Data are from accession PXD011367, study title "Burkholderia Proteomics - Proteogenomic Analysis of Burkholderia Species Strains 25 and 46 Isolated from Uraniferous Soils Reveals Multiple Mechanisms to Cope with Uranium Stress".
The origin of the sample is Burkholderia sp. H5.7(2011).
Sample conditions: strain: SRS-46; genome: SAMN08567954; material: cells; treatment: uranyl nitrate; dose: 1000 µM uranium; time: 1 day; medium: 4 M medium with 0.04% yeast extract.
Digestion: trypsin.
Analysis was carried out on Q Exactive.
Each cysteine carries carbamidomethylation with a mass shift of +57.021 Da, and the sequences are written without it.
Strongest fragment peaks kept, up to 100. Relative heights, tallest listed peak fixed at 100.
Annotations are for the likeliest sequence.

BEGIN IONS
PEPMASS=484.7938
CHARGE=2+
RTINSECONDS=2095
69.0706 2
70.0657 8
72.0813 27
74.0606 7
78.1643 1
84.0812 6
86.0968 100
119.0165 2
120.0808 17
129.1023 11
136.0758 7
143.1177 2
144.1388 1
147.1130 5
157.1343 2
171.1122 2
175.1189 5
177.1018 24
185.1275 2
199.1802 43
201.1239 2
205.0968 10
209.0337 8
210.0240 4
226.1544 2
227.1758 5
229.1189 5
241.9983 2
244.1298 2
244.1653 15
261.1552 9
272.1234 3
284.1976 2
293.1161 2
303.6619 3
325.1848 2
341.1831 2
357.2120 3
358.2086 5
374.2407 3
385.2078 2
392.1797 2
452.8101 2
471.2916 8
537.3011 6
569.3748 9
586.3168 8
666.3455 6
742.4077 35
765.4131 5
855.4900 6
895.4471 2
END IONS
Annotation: y1 +K 147.1130; y2 +P 244.1653; y3 +N 358.2086; y4 +I 471.2916; y5 +D 586.3168; y7 +GV 742.4077; y8 +I 855.4900; b2 +II 227.1758; b3 +G 284.1976; y1-H2O 129.1023; y2-H2O 226.1544; y3-NH3 341.1831; a2 199.1802; internal-IG-CO 143.1177; internal-IG 171.1122; internal-DI-CO 201.1239; internal-DI 229.1189; internal-GVD 272.1234; internal-INP 325.1848; internal-IGVD 385.2078; imm(P) 70.0657; imm(V) 72.0813; imm(K-NH3) 84.0812; imm(L/I) 86.0968
Proposed sequence: IIGVDINPK
Match confidence: 0.99
PTMs: none
Formula: C44H77N11O13
Theoretical neutral mass: 967.5702 Da
Precursor mass error: +2.9 ppm
Explained intensity: 68%
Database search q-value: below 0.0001
Order not fixed by the main ion series: none
Probably co-isolated: GFVEYINK/2 at m/z 485.26, with b2 205.0968; y2 261.1552; y3 374.2407; y4 537.3011; y5 666.3455; y6 765.4131